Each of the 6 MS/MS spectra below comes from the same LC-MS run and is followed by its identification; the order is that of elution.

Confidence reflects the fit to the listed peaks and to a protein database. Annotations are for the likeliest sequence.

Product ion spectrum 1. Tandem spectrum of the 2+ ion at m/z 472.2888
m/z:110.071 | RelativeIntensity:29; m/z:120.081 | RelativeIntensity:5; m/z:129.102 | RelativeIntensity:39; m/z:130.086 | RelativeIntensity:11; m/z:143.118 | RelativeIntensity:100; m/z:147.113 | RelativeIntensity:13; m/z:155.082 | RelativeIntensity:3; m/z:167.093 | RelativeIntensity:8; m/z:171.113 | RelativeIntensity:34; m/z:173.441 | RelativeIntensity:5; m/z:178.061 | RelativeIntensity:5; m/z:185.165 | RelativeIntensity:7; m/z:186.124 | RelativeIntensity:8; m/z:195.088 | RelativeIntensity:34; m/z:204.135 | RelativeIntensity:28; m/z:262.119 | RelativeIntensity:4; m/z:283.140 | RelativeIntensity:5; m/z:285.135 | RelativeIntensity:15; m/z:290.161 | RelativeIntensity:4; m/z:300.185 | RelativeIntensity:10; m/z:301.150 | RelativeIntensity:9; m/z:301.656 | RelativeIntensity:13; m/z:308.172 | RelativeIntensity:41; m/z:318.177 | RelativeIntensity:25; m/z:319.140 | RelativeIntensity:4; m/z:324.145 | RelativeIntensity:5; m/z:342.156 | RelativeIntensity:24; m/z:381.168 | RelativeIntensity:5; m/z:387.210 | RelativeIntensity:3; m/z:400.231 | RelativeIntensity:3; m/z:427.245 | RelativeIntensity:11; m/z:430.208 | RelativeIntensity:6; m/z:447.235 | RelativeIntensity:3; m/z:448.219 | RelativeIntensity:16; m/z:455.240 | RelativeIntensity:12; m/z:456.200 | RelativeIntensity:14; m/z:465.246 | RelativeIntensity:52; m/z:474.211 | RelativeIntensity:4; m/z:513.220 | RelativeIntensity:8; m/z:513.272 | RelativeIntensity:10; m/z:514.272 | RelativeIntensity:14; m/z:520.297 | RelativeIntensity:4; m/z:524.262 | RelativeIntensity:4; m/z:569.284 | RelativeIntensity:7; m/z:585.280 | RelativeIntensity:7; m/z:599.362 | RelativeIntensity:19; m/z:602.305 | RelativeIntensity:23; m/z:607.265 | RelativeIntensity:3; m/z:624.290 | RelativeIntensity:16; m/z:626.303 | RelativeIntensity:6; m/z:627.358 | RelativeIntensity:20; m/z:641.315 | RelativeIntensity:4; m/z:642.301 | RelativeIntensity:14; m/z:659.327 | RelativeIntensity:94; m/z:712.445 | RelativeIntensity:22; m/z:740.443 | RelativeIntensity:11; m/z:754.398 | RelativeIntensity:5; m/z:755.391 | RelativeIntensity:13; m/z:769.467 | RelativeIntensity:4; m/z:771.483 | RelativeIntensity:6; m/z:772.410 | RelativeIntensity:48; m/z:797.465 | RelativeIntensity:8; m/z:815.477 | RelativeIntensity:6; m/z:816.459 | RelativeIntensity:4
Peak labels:
y1-H2O 129.102
y1-NH3 130.086
y1 147.113
b2-H2O 155.082
y2-H2O 186.124
y2 204.135
b4 400.231
b5 514.272
a6 599.362
b6 627.358
a7 712.445
b7 740.443
a8 769.467
y7 771.483
b8 797.465
Top hit: ATARNLLGK (probable, 90%)
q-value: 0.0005
Taxon: Homo sapiens
Neutral mass: 942.563 Da
Looks chimeric with: AVIGHFNGK (2+), giving b2 171.113, y3 318.177, y4 465.246, y5 602.305, y6 659.327, y7 772.410

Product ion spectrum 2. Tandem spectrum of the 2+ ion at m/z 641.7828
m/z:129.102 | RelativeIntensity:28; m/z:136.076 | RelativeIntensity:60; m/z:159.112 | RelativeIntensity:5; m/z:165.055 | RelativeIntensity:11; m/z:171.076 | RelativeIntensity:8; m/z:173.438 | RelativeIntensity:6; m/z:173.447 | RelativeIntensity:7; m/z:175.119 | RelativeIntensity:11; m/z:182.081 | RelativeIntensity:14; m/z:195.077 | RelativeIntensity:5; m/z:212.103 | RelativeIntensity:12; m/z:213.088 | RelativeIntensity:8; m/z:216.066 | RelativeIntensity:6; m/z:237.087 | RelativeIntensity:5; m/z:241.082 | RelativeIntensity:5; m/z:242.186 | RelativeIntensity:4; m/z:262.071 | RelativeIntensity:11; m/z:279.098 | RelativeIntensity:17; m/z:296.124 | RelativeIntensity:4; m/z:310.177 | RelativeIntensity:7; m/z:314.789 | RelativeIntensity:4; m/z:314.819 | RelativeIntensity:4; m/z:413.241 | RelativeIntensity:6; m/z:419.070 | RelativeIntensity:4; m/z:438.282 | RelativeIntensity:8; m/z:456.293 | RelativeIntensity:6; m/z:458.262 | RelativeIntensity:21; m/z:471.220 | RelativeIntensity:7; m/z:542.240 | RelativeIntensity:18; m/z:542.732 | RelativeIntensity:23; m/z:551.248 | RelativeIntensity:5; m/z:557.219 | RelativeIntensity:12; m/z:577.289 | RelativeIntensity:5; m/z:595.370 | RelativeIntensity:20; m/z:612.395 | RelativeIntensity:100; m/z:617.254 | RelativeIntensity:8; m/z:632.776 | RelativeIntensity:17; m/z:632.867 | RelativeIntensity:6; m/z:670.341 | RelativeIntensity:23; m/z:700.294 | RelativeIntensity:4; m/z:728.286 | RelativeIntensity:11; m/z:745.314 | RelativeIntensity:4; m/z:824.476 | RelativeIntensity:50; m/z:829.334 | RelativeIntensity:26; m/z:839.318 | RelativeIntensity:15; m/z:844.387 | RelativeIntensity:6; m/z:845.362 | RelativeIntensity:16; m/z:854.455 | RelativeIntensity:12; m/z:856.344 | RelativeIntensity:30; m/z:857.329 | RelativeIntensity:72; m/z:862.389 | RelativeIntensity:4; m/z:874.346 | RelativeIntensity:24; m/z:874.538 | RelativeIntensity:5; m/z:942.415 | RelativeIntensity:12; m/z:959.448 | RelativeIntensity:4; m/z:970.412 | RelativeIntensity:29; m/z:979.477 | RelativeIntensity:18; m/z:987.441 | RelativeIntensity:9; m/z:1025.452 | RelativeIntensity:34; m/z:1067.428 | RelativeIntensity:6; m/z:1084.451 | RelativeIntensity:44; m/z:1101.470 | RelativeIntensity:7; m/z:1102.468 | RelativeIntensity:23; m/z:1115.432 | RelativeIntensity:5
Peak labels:
immonium Y 136.076
y1 182.081
b2-NH3 241.082
y2-NH3 279.098
y2 296.124
b9-H2O++ 542.240
b9-NH3++ 542.732
b9++ 551.248
precursor-H2O++ 632.776
b6-NH3 728.286
b6 745.314
b7-H2O 856.344
b7-NH3 857.329
b7 874.346
a8 959.448
b8-NH3 970.412
b8 987.441
y8 1025.452
b9-NH3 1084.451
b9 1101.470
Top hit: QESDREELNY (secure, 99%)
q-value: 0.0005
Taxon: Homo sapiens
Neutral mass: 1281.551 Da

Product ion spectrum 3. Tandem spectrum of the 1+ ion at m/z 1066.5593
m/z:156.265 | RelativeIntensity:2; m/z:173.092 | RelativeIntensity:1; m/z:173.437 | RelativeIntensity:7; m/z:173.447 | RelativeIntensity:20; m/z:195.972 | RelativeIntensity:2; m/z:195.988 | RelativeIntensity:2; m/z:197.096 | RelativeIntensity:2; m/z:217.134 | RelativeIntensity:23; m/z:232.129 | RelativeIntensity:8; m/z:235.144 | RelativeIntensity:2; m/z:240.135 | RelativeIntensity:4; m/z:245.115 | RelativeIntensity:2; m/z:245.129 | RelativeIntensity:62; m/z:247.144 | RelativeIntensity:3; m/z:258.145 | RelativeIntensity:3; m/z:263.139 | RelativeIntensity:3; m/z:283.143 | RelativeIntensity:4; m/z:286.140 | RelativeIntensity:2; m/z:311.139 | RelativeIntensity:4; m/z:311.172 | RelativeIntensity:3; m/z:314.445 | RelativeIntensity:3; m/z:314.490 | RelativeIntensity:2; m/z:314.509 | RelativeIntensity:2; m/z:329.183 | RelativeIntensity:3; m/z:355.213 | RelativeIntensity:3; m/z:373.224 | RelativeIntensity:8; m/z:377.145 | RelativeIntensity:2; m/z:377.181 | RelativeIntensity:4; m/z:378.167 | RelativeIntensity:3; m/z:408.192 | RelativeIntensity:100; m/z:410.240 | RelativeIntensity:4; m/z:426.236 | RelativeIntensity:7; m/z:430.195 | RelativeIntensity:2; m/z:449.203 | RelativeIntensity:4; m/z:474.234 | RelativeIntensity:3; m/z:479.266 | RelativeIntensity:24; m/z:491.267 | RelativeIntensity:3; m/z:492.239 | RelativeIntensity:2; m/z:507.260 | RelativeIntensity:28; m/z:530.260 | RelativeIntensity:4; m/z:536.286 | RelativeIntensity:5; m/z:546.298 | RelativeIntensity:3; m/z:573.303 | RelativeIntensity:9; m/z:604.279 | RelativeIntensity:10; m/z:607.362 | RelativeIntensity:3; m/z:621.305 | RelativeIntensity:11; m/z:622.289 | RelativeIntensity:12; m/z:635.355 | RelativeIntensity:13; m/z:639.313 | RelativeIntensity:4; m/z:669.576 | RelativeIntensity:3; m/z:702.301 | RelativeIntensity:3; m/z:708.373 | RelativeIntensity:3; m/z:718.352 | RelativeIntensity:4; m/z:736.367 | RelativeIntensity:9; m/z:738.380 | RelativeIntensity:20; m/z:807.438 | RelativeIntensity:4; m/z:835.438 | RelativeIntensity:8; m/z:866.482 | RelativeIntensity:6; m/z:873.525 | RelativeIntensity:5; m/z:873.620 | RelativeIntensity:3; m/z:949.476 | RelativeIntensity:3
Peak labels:
a2 173.092
y2 232.129
b3 329.183
b4 426.236
b5 573.303
a6 708.373
b6-H2O 718.352
b6 736.367
y6 738.380
a7 807.438
b7 835.438
y7 866.482
b8 949.476
Top hit: AEKPFYVNV (secure, 99%)
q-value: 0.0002
Taxon: Homo sapiens
Neutral mass: 1065.552 Da

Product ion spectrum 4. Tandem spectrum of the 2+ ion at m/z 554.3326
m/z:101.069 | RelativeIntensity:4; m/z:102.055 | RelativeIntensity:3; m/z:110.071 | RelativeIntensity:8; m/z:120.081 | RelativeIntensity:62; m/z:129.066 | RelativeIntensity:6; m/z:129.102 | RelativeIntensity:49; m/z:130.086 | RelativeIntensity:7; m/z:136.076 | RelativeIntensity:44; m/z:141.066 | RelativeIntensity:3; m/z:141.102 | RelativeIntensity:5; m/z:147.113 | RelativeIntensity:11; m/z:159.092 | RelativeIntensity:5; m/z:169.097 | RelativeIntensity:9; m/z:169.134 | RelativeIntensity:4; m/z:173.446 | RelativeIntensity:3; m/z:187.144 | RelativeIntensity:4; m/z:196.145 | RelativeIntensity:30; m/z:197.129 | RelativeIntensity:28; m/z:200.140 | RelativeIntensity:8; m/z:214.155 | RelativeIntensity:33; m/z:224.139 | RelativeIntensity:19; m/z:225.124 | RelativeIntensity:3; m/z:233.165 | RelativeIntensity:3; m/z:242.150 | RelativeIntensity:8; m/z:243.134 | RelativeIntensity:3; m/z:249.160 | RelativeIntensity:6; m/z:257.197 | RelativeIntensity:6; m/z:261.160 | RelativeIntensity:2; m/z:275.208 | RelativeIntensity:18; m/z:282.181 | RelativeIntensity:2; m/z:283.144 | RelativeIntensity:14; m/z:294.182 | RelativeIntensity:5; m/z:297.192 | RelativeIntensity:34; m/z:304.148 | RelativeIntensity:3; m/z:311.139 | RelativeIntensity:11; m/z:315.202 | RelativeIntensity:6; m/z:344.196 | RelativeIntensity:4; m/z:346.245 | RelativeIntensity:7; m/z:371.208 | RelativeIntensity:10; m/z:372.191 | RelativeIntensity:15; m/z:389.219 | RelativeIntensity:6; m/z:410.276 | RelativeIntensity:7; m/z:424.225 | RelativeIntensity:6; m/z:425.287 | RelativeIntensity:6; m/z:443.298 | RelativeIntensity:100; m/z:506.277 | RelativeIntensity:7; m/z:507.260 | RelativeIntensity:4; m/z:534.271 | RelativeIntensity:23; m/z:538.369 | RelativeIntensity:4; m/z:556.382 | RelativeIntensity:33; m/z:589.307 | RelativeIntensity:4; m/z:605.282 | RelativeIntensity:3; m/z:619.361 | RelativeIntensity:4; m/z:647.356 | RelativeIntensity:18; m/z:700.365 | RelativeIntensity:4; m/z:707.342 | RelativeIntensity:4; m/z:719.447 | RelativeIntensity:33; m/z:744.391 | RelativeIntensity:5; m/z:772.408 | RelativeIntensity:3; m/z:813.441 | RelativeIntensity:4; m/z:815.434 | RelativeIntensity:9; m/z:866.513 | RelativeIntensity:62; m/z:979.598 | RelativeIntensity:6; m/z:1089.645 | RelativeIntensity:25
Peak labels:
immonium F 120.081
y1-H2O 129.102
y1-NH3 130.086
immonium Y 136.076
internal-PA-CO 141.102
y1 147.113
internal-PA 169.097
internal-AK 200.140
a2 214.155
b2-H2O 224.139
b2-NH3 225.124
internal-LF-CO 233.165
b2 242.150
y2-H2O 257.197
internal-LF 261.160
y2 275.208
internal-LPA 282.181
internal-FY-CO 283.144
internal-PAK 297.192
internal-FY 311.139
y3 346.245
b3-H2O 371.208
b3-NH3 372.191
b3 389.219
internal-LPAK 410.276
internal-LFY 424.225
y4-H2O 425.287
y4 443.298
b4-H2O 534.271
y5 556.382
b5-H2O 647.356
y6 719.447
y7 866.513
y8 979.598
Top hit: QLFYLPAKK (secure, 99%)
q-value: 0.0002
Taxon: Homo sapiens
Neutral mass: 1106.651 Da

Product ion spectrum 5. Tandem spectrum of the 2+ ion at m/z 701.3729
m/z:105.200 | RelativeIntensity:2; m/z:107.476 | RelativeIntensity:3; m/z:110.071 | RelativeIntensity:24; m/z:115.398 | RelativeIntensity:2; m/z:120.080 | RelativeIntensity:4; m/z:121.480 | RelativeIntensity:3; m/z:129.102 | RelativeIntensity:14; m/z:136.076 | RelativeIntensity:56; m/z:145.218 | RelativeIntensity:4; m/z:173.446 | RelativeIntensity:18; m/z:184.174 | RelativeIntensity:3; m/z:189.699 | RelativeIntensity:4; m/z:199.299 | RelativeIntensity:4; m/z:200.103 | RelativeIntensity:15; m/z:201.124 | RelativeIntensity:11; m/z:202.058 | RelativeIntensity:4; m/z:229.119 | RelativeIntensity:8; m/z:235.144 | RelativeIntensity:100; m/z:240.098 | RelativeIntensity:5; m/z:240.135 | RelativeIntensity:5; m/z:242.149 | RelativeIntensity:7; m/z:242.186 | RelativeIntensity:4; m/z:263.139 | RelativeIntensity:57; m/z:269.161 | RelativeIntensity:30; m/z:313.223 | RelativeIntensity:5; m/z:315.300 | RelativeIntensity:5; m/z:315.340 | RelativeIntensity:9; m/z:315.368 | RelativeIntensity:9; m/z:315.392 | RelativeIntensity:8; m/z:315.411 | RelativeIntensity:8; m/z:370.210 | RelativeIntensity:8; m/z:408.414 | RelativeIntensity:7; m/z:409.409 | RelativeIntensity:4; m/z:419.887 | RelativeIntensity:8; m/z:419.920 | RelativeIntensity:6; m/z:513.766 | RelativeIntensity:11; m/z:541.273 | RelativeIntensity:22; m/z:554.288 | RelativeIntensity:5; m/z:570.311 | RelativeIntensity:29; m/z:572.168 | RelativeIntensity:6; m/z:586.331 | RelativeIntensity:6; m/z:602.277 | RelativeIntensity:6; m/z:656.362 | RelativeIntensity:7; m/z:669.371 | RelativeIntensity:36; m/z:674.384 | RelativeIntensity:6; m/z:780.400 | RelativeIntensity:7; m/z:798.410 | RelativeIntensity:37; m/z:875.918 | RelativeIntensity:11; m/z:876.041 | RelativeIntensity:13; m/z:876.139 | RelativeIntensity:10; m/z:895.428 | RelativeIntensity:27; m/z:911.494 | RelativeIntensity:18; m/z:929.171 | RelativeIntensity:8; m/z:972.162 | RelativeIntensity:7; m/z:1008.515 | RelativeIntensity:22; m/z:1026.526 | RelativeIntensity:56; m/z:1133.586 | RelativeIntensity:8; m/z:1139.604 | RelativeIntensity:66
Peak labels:
immonium H 110.071
immonium Y 136.076
internal-ID-CO 201.124
internal-ID 229.119
a2 235.144
b2 263.139
y2 269.161
y9++ 513.766
y5 541.273
y10++ 570.311
b5-H2O 586.331
y6 669.371
y7-H2O 780.400
y7 798.410
y8 911.494
y9-H2O 1008.515
y9 1026.526
b10 1133.586
y10 1139.604
Top hit: YVIDLEKGSQHL (secure, 99%)
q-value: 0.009
Taxon: Homo sapiens
Neutral mass: 1400.731 Da

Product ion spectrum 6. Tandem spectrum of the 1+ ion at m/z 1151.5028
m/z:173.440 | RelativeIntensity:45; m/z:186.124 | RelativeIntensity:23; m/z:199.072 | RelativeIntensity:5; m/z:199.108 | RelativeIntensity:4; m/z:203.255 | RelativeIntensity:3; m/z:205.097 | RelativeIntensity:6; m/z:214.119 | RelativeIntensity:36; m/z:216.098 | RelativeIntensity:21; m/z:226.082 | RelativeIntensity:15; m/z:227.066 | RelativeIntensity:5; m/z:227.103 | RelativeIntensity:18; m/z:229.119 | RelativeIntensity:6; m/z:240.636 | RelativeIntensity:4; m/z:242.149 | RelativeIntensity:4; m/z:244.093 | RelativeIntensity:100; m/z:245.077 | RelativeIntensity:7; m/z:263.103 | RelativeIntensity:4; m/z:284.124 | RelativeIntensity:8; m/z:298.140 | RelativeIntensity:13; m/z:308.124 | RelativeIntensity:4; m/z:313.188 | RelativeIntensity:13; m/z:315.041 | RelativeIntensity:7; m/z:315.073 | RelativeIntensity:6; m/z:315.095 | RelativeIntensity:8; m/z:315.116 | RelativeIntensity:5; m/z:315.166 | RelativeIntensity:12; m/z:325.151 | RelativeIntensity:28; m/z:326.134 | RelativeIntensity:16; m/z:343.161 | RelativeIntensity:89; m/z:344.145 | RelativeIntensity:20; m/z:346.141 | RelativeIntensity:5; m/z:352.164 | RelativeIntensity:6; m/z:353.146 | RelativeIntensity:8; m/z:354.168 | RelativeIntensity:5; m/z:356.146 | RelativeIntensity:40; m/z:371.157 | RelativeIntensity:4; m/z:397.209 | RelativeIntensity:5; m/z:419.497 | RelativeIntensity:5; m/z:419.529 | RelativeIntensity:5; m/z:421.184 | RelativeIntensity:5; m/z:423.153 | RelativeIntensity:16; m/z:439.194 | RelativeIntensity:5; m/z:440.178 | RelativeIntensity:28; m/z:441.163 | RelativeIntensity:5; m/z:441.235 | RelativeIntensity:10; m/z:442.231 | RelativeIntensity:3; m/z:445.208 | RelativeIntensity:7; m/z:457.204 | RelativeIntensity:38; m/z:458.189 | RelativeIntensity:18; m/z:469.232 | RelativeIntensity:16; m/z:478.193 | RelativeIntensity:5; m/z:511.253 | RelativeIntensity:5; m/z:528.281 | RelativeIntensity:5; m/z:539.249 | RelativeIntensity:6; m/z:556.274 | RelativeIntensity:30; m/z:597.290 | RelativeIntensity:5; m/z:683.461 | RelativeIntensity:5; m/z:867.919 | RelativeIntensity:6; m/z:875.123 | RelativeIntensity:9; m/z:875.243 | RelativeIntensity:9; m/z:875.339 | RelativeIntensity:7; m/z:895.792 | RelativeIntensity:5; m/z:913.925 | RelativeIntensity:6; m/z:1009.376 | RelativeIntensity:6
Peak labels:
y1 205.097
a2 216.098
b2 244.093
internal-VNV 313.188
a3 315.166
internal-VED-H2O 326.134
b3 343.161
internal-VED 344.145
y2 352.164
b4-H2O 439.194
b4-NH3 440.178
internal-EVNV 442.231
b4 457.204
internal-NVED 458.189
a5 528.281
b5-NH3 539.249
b5 556.274
Top hit: NEVNVEDFW (secure, 99%)
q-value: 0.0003
Taxon: Homo sapiens
Neutral mass: 1150.496 Da

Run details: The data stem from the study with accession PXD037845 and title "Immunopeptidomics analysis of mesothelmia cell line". The sample comes from Homo sapiens. Data were acquired on peptides that had not been treated with a protease. Spectrometer: Orbitrap Fusion.